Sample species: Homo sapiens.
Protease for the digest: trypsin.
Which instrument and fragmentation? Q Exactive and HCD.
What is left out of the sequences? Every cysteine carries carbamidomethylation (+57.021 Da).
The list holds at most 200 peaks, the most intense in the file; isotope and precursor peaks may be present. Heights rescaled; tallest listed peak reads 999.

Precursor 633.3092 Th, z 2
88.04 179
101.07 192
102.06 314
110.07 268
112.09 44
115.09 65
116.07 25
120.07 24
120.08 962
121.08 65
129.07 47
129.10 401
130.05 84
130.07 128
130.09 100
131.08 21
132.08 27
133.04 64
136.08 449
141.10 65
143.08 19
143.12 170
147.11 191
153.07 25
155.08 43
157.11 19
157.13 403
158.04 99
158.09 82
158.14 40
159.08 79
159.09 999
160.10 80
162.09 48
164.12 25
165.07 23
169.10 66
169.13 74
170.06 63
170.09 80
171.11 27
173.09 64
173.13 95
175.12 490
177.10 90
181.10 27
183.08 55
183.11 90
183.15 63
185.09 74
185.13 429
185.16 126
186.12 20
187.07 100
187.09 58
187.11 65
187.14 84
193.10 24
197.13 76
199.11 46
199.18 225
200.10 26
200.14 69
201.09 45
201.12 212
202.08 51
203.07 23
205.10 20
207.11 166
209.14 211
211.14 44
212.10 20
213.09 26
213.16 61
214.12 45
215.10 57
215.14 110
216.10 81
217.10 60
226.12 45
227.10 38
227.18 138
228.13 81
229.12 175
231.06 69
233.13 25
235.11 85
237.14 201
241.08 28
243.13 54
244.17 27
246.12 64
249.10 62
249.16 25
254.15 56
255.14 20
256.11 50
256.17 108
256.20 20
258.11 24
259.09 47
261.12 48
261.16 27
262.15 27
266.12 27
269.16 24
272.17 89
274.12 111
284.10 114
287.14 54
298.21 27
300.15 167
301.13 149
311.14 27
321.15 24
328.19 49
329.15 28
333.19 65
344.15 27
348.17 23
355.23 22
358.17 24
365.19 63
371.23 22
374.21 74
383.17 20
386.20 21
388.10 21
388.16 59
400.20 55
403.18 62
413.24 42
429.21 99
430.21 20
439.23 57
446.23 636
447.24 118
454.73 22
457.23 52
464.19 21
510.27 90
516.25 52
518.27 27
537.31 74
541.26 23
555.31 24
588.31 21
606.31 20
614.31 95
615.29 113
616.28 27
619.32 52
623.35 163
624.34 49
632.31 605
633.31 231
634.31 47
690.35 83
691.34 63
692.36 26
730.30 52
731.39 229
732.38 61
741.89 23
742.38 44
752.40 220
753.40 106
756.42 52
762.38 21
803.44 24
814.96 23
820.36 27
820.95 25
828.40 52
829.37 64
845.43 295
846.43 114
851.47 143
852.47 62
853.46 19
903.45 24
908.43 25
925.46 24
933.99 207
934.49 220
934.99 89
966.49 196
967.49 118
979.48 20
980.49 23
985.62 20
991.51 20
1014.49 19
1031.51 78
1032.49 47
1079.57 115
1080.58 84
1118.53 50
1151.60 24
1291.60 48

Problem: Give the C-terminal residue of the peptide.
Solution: Arginine, R.

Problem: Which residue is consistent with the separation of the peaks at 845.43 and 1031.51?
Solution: A gap of 186.08 fits tryptophan (W), residue mass 186.08.

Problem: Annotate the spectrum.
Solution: immonium W (159.09), immonium F (120.08), y4 (446.23), y1 (175.12), y7 (845.43), y6 (731.39), a2 (207.11), y4 isotope (447.24), y7 isotope (846.43), y5-NH3 (615.29), y4-NH3 (429.21), y5-H2O (614.31), b2 (235.11), y1-NH3 (158.09), immonium W isotope (160.10), y8 (1031.51), immonium F isotope (121.08), b3-H2O (403.18), b2-H2O (217.10), int SWN (388.16), int WNV (400.20), y8^2+ (516.25), y7-NH3 (828.40), y9 (1118.53), immonium R-NH3 (112.09), b5-H2O (616.28), y2 (262.15), y4-NH3 isotope (430.21), y1-H2O (157.11), y8-NH3 (1014.49)

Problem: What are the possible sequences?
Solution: FSWNVWPSSR
Chance of being right: 99%
Probable co-eluting peptide: LALDVEIATYR (2+, m/z 632.35): b2 (185.13), b3 (298.21), b4 (413.24), y3 (439.23), y4 (510.27), y5 (623.35), y6 (752.40), y7 (851.47), y8 (966.49), y9 (1079.57)